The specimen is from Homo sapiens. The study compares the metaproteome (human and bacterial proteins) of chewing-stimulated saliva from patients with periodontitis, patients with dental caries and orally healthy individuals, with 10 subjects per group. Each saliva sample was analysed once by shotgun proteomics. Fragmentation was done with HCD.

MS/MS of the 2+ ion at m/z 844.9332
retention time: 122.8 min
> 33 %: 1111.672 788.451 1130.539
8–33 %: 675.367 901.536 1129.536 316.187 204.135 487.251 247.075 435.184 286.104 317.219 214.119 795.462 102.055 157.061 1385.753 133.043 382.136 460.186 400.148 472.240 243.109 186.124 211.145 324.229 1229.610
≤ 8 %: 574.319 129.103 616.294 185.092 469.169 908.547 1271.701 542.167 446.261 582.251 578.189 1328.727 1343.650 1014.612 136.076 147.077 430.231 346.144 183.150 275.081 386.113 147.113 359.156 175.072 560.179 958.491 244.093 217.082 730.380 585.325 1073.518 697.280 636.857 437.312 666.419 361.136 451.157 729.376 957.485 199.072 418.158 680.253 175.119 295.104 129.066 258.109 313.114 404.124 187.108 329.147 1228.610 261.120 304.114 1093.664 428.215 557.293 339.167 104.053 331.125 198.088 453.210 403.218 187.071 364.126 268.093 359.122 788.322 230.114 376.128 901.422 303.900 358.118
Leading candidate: SSEGGC(+57.02)PLILTQELGK [confident]
Formula: C71H121N19O26S
Theoretical neutral mass: 1687.8451 Da
Precursor mass error: +4.0 ppm
Bond coverage: 14 of 15
Protein: Interleukin-36 alpha (IL36A, Q9UHA7)
Residues: 131-146
Organism: Homo sapiens
Neutral mass: 1687.852 Da
Peak identities: 102.055 is imm E | 129.103 is y1-18 | 133.043 is imm C(cam) | 147.077 is a2 | 147.113 is y1 | 157.061 is b2-18 | 175.072 is b2 | 183.150 is internal PL-28 | 186.124 is y2-18 | 187.071 is internal EG | 187.108 is y2-17 | 199.072 is internal SE-18 | 204.135 is y2 | 211.145 is internal PL | 217.082 is internal SE | 230.114 is internal TQ | 244.093 is internal EGG | 258.109 is internal QE | 275.081 is internal GGC(+57.02) | 286.104 is b3-18 | 304.114 is b3 | 317.219 is y3 | 324.229 is internal PLI | 331.125 is internal SEGG | 359.156 is internal TQE | 361.136 is b4 | 400.148 is b5-18 | 404.124 is internal EGGC(+57.02) | 418.158 is b5 | 428.215 is internal QELG | 437.312 is internal PLIL | 446.261 is y4 | 472.240 is internal LTQE | 557.293 is y5-17 | 560.179 is b6-18 | 574.319 is y5 | 578.189 is b6 | 666.419 is internal PLILTQ | 675.367 is y6 | 788.322 is b8 | 788.451 is y7 | 901.536 is y8 | 1014.612 is y9 | 1093.664 is y10-18 | 1111.672 is y10 | 1271.701 is y11 | 1328.727 is y12 | 1385.753 is y13